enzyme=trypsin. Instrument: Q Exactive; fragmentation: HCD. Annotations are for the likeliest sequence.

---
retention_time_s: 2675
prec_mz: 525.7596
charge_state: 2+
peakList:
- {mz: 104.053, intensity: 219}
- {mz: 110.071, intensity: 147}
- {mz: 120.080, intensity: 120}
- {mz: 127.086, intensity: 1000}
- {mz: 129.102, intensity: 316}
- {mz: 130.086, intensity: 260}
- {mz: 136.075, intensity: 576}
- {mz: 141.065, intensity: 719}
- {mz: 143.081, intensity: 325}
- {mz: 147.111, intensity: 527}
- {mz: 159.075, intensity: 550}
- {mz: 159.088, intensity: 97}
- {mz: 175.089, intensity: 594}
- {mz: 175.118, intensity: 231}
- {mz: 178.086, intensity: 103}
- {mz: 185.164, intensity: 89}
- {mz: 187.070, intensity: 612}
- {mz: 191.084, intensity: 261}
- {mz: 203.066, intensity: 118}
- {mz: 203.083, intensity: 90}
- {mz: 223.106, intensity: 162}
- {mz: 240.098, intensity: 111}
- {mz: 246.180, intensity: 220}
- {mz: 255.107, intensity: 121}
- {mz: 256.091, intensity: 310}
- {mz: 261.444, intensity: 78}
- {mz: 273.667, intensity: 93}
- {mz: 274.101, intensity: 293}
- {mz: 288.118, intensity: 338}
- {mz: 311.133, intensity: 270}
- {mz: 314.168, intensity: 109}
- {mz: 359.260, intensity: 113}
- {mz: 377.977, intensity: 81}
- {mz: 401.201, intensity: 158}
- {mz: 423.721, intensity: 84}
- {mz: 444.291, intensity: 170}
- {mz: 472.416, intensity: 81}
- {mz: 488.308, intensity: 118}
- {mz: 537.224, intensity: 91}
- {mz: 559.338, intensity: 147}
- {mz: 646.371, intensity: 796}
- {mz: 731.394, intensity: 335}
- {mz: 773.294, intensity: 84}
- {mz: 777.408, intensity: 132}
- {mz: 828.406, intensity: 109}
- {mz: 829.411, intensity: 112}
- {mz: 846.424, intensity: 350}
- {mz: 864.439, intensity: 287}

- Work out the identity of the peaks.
  y1+ +K 147.111, y2+ +V 246.180, y3+ +L 359.260, y4+ +E 488.308, y5+ +A 559.338, y6+ +S 646.371, y7+ +M 777.408, y8+ +S 864.439, b2+ +AD 187.070, b3+ +S 274.101, y1-H2O+ 129.102, y1-NH3+ 130.086, y8-H2O+ 846.424, y8-H2O++ 423.721, b3-H2O+ 256.091, a2+ 159.075, int DS 203.066, int SAE 288.118, int AEL 314.168, int SAEL 401.201, immonium M 104.053

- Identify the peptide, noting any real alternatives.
  ADSMSAELVK
Match probability: 0.99